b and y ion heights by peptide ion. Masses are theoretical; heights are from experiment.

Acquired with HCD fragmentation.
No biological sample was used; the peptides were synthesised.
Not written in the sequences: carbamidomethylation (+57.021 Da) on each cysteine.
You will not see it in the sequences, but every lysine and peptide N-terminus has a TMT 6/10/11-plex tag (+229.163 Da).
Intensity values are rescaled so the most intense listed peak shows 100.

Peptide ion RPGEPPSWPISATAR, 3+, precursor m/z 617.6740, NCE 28
productMz: 175.12 | h: 14.00 | id: y1
productMz: 193.64 | h: 1.00 | id: b1 2+
productMz: 270.68 | h: 2.00 | id: b3 2+
productMz: 335.20 | h: 100.00 | id: b4 2+
productMz: 358.21 | h: 37.01 | id: y7 2+
productMz: 383.72 | h: 12.00 | id: b5 2+
productMz: 386.27 | h: 4.00 | id: b1
productMz: 418.24 | h: 4.00 | id: y4
productMz: 432.25 | h: 9.00 | id: b6 2+
productMz: 451.25 | h: 6.00 | id: y8 2+
productMz: 475.77 | h: 18.99 | id: b7 2+
productMz: 505.27 | h: 24.00 | id: y5
productMz: 568.81 | h: 68.02 | id: b8 2+
productMz: 591.82 | h: 28.00 | id: y11 2+
productMz: 669.39 | h: 12.00 | id: b4
productMz: 673.87 | h: 14.00 | id: b10 2+
productMz: 715.41 | h: 66.99 | id: y7
productMz: 717.39 | h: 8.00 | id: b11 2+
productMz: 733.38 | h: 2.00 | id: y14 2+
productMz: 752.91 | h: 6.00 | id: b12 2+
productMz: 838.95 | h: 5.00 | id: b14 2+
productMz: 950.53 | h: 8.00 | id: b7
productMz: 988.52 | h: 5.00 | id: y9
productMz: 1085.57 | h: 4.00 | id: y10
productMz: 1136.60 | h: 9.00 | id: b8
productMz: 1182.63 | h: 18.99 | id: y11

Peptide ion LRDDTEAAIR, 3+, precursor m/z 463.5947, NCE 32
productMz: 175.12 | h: 41.26 | id: y1
productMz: 250.18 | h: 5.00 | id: b2 2+
productMz: 288.20 | h: 3.75 | id: y2
productMz: 307.69 | h: 21.25 | id: b3 2+
productMz: 343.25 | h: 2.50 | id: b1
productMz: 359.24 | h: 10.00 | id: y3
productMz: 365.21 | h: 100.00 | id: b4 2+
productMz: 415.73 | h: 2.50 | id: b5 2+
productMz: 430.28 | h: 28.76 | id: y4
productMz: 480.25 | h: 15.00 | id: b6 2+
productMz: 515.77 | h: 27.49 | id: b7 2+
productMz: 523.76 | h: 2.50 | id: y9 2+
productMz: 551.29 | h: 53.76 | id: b8 2+
productMz: 559.32 | h: 16.25 | id: y5
productMz: 607.83 | h: 15.00 | id: b9 2+
productMz: 660.37 | h: 52.49 | id: y6
productMz: 775.39 | h: 10.00 | id: y7
productMz: 890.42 | h: 3.75 | id: y8
productMz: 1030.54 | h: 3.75 | id: b7
productMz: 1101.57 | h: 8.75 | id: b8

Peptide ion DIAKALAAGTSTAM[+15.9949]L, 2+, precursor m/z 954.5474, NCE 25
productMz: 279.14 | h: 22.00 | id: y2
productMz: 345.20 | h: 11.00 | id: b1
productMz: 350.17 | h: 8.00 | id: y3
productMz: 451.22 | h: 6.00 | id: y4
productMz: 458.28 | h: 3.00 | id: b2
productMz: 529.32 | h: 4.00 | id: b3
productMz: 538.25 | h: 5.00 | id: y5
productMz: 571.37 | h: 10.00 | id: b7 2+
productMz: 606.89 | h: 14.00 | id: b8 2+
productMz: 635.40 | h: 4.00 | id: b9 2+
productMz: 639.30 | h: 2.00 | id: y6
productMz: 685.92 | h: 14.00 | id: b10 2+
productMz: 696.32 | h: 9.00 | id: y7
productMz: 729.44 | h: 17.00 | id: b11 2+
productMz: 767.36 | h: 11.00 | id: y8
productMz: 779.96 | h: 33.01 | id: b12 2+
productMz: 815.48 | h: 93.99 | id: b13 2+
productMz: 838.40 | h: 7.00 | id: y9
productMz: 886.58 | h: 8.00 | id: b4
productMz: 889.00 | h: 100.00 | id: b14 2+
productMz: 951.48 | h: 2.00 | id: y10
productMz: 957.61 | h: 9.00 | id: b5
productMz: 1022.52 | h: 2.00 | id: y11
productMz: 1070.70 | h: 16.00 | id: b6
productMz: 1141.73 | h: 18.99 | id: b7
productMz: 1212.77 | h: 15.00 | id: b8
productMz: 1269.79 | h: 4.00 | id: b9
productMz: 1370.84 | h: 8.00 | id: b10
productMz: 1379.78 | h: 2.00 | id: y12
productMz: 1450.81 | h: 2.00 | id: y13
productMz: 1457.87 | h: 4.00 | id: b11
productMz: 1558.92 | h: 3.00 | id: b12
productMz: 1629.96 | h: 4.00 | id: b13

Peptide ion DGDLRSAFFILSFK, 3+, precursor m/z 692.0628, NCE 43
productMz: 345.20 | h: 15.00 | id: b1
productMz: 376.28 | h: 42.99 | id: y1
productMz: 393.72 | h: 13.00 | id: b5 2+
productMz: 402.22 | h: 6.00 | id: b2
productMz: 437.24 | h: 5.00 | id: b6 2+
productMz: 472.75 | h: 6.00 | id: b7 2+
productMz: 517.25 | h: 100.00 | id: b3
productMz: 523.34 | h: 27.00 | id: y2
productMz: 546.29 | h: 15.00 | id: b8 2+
productMz: 610.38 | h: 58.01 | id: y3
productMz: 619.82 | h: 30.00 | id: b9 2+
productMz: 630.33 | h: 8.00 | id: b4
productMz: 676.36 | h: 16.00 | id: b10 2+
productMz: 722.93 | h: 1.00 | id: y10 2+
productMz: 723.46 | h: 32.01 | id: y4
productMz: 732.91 | h: 6.00 | id: b11 2+
productMz: 776.42 | h: 5.00 | id: b12 2+
productMz: 779.47 | h: 37.01 | id: y11 2+
productMz: 836.54 | h: 10.00 | id: y5
productMz: 865.50 | h: 5.00 | id: y13 2+
productMz: 944.50 | h: 1.00 | id: b7
productMz: 983.61 | h: 6.00 | id: y6
productMz: 1091.57 | h: 3.00 | id: b8
productMz: 1130.68 | h: 2.00 | id: y7
productMz: 1201.72 | h: 2.00 | id: y8
productMz: 1238.64 | h: 3.00 | id: b9
productMz: 1288.75 | h: 1.00 | id: y9
productMz: 1351.72 | h: 2.00 | id: b10

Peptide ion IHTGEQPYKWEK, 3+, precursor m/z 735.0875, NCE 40
productMz: 240.66 | h: 2.00 | id: b2 2+
productMz: 319.69 | h: 5.00 | id: b4 2+
productMz: 343.25 | h: 100.00 | id: b1
productMz: 376.28 | h: 68.02 | id: y1
productMz: 384.22 | h: 7.00 | id: b5 2+
productMz: 448.25 | h: 12.00 | id: b6 2+
productMz: 480.31 | h: 49.00 | id: b2
productMz: 505.32 | h: 39.99 | id: y2
productMz: 524.83 | h: 7.00 | id: y4 2+
productMz: 581.36 | h: 16.00 | id: b3
productMz: 606.36 | h: 5.00 | id: y5 2+
productMz: 638.38 | h: 12.00 | id: b4
productMz: 654.89 | h: 31.01 | id: y6 2+
productMz: 691.40 | h: 60.01 | id: y3
productMz: 718.92 | h: 6.00 | id: y7 2+
productMz: 756.93 | h: 9.00 | id: b9 2+
productMz: 767.42 | h: 41.99 | id: b5
productMz: 811.95 | h: 14.00 | id: y9 2+
productMz: 849.97 | h: 5.00 | id: b10 2+
productMz: 862.47 | h: 26.00 | id: y10 2+
productMz: 895.48 | h: 38.99 | id: b6
productMz: 914.49 | h: 5.00 | id: b11 2+
productMz: 931.00 | h: 18.01 | id: y11 2+
productMz: 992.54 | h: 4.00 | id: b7
productMz: 1048.66 | h: 17.00 | id: y4
productMz: 1211.72 | h: 6.00 | id: y5
productMz: 1308.77 | h: 33.01 | id: y6

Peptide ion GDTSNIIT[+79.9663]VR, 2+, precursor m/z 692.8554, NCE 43
productMz: 175.12 | h: 77.00 | id: y1
productMz: 274.19 | h: 33.01 | id: y2
productMz: 287.19 | h: 15.00 | id: b1
productMz: 402.22 | h: 39.99 | id: b2
productMz: 503.27 | h: 13.00 | id: b3
productMz: 590.30 | h: 22.00 | id: b4
productMz: 704.34 | h: 100.00 | id: b5
productMz: 817.43 | h: 23.00 | id: b6
productMz: 930.51 | h: 5.00 | id: b7

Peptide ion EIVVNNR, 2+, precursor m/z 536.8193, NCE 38
productMz: 175.12 | h: 62.01 | id: y1
productMz: 289.16 | h: 8.00 | id: y2
productMz: 359.21 | h: 54.00 | id: b1
productMz: 403.20 | h: 9.00 | id: y3
productMz: 472.30 | h: 60.01 | id: b2
productMz: 502.27 | h: 15.00 | id: y4
productMz: 571.37 | h: 100.00 | id: b3
productMz: 601.34 | h: 25.00 | id: y5
productMz: 670.43 | h: 54.98 | id: b4
productMz: 714.43 | h: 43.99 | id: y6
productMz: 784.48 | h: 30.00 | id: b5
productMz: 898.52 | h: 21.00 | id: b6

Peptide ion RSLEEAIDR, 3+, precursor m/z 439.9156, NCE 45
productMz: 175.12 | h: 100.00 | id: y1
productMz: 193.64 | h: 28.00 | id: b1 2+
productMz: 237.16 | h: 11.00 | id: b2 2+
productMz: 290.15 | h: 17.00 | id: y2
productMz: 293.70 | h: 4.00 | id: b3 2+
productMz: 358.22 | h: 22.00 | id: b4 2+
productMz: 386.27 | h: 3.00 | id: b1
productMz: 403.23 | h: 13.00 | id: y3
productMz: 422.74 | h: 30.00 | id: b5 2+
productMz: 458.26 | h: 7.00 | id: b6 2+
productMz: 473.30 | h: 2.00 | id: b2
productMz: 474.27 | h: 23.00 | id: y4
productMz: 586.39 | h: 2.00 | id: b3
productMz: 603.31 | h: 13.00 | id: y5
productMz: 732.35 | h: 7.00 | id: y6
productMz: 844.47 | h: 14.00 | id: b5
productMz: 915.51 | h: 2.00 | id: b6
productMz: 932.47 | h: 4.00 | id: y8

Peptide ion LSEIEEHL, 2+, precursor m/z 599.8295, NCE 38
productMz: 132.10 | h: 2.00 | id: y1
productMz: 269.16 | h: 81.01 | id: y2
productMz: 343.25 | h: 16.00 | id: b1
productMz: 398.20 | h: 10.00 | id: y3
productMz: 430.29 | h: 10.00 | id: b2
productMz: 527.25 | h: 5.00 | id: y4
productMz: 534.28 | h: 28.00 | id: b7 2+
productMz: 559.33 | h: 66.02 | id: b3
productMz: 672.41 | h: 46.00 | id: b4
productMz: 801.46 | h: 87.99 | id: b5
productMz: 930.50 | h: 100.00 | id: b6

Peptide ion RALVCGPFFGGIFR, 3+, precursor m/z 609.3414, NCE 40
productMz: 175.12 | h: 46.00 | id: y1
productMz: 193.64 | h: 13.00 | id: b1 2+
productMz: 218.14 | h: 3.00 | id: y3 2+
productMz: 229.16 | h: 12.00 | id: b2 2+
productMz: 285.70 | h: 13.00 | id: b3 2+
productMz: 322.19 | h: 8.00 | id: y2
productMz: 335.23 | h: 7.00 | id: b4 2+
productMz: 386.27 | h: 7.00 | id: b1
productMz: 415.25 | h: 21.00 | id: b5 2+
productMz: 435.27 | h: 3.00 | id: y3
productMz: 443.76 | h: 37.01 | id: b6 2+
productMz: 457.31 | h: 5.00 | id: b2
productMz: 470.76 | h: 4.00 | id: y8 2+
productMz: 492.29 | h: 37.99 | id: y4
productMz: 549.31 | h: 71.00 | id: y5
productMz: 565.82 | h: 33.01 | id: b8 2+
productMz: 570.39 | h: 13.00 | id: b3
productMz: 639.35 | h: 9.00 | id: b9 2+
productMz: 667.87 | h: 20.00 | id: b10 2+
productMz: 669.46 | h: 13.00 | id: b4
productMz: 696.38 | h: 100.00 | id: y6
productMz: 752.92 | h: 3.00 | id: b12 2+
productMz: 829.49 | h: 6.00 | id: b5
productMz: 843.45 | h: 49.00 | id: y7
productMz: 886.51 | h: 32.01 | id: b6
productMz: 940.50 | h: 37.01 | id: y8
productMz: 997.53 | h: 33.01 | id: y9
productMz: 1130.63 | h: 6.00 | id: b8
productMz: 1157.56 | h: 18.99 | id: y10
productMz: 1256.62 | h: 5.00 | id: y11
productMz: 1369.71 | h: 2.00 | id: y12
productMz: 1391.75 | h: 6.00 | id: b11
productMz: 1440.75 | h: 3.00 | id: y13

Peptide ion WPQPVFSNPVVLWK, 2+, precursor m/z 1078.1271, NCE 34
productMz: 376.28 | h: 27.00 | id: y1
productMz: 416.25 | h: 100.00 | id: b1
productMz: 513.30 | h: 3.00 | id: b2
productMz: 562.36 | h: 37.01 | id: y2
productMz: 641.36 | h: 36.01 | id: b3
productMz: 675.44 | h: 34.01 | id: y3
productMz: 757.95 | h: 10.00 | id: y11 2+
productMz: 774.51 | h: 17.00 | id: y4
productMz: 837.48 | h: 13.00 | id: b5
productMz: 870.51 | h: 14.00 | id: y13 2+
productMz: 873.58 | h: 3.00 | id: y5
productMz: 970.63 | h: 40.99 | id: y6
productMz: 984.55 | h: 7.00 | id: b6
productMz: 1071.58 | h: 4.00 | id: b7
productMz: 1084.67 | h: 7.00 | id: y7
productMz: 1171.70 | h: 12.00 | id: y8
productMz: 1185.63 | h: 17.00 | id: b8
productMz: 1318.77 | h: 13.00 | id: y9
productMz: 1381.75 | h: 4.00 | id: b10
productMz: 1417.84 | h: 2.00 | id: y10
productMz: 1480.81 | h: 5.00 | id: b11
productMz: 1514.89 | h: 20.00 | id: y11
productMz: 1593.90 | h: 4.00 | id: b12
productMz: 1740.00 | h: 18.01 | id: y13

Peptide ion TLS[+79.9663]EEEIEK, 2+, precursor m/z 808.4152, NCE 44
productMz: 331.22 | h: 100.00 | id: b1
productMz: 376.28 | h: 73.00 | id: y1
productMz: 444.30 | h: 29.00 | id: b2
productMz: 505.32 | h: 37.01 | id: y2
productMz: 618.40 | h: 20.00 | id: y3
productMz: 747.45 | h: 8.00 | id: y4
productMz: 876.49 | h: 6.00 | id: y5

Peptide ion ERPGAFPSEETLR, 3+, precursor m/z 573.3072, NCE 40
productMz: 175.12 | h: 100.00 | id: y1
productMz: 258.16 | h: 20.00 | id: b2 2+
productMz: 288.20 | h: 5.00 | id: y2
productMz: 335.20 | h: 2.00 | id: b4 2+
productMz: 359.21 | h: 12.00 | id: b1
productMz: 370.72 | h: 8.00 | id: b5 2+
productMz: 389.25 | h: 15.00 | id: y3
productMz: 416.21 | h: 10.00 | id: y7 2+
productMz: 444.25 | h: 13.00 | id: b6 2+
productMz: 492.78 | h: 4.00 | id: b7 2+
productMz: 515.31 | h: 5.00 | id: b2
productMz: 518.29 | h: 17.00 | id: y4
productMz: 536.29 | h: 13.00 | id: b8 2+
productMz: 600.81 | h: 35.01 | id: b9 2+
productMz: 647.34 | h: 14.00 | id: y5
productMz: 665.34 | h: 33.01 | id: b10 2+
productMz: 669.39 | h: 2.00 | id: b4
productMz: 680.35 | h: 5.00 | id: y12 2+
productMz: 715.86 | h: 11.00 | id: b11 2+
productMz: 734.37 | h: 35.01 | id: y6
productMz: 740.43 | h: 5.00 | id: b5
productMz: 831.42 | h: 70.02 | id: y7
productMz: 887.49 | h: 10.00 | id: b6
productMz: 978.49 | h: 10.00 | id: y8
productMz: 1049.53 | h: 7.00 | id: y9
productMz: 1106.55 | h: 7.00 | id: y10
productMz: 1200.62 | h: 2.00 | id: b9
productMz: 1203.60 | h: 17.00 | id: y11
productMz: 1329.66 | h: 2.00 | id: b10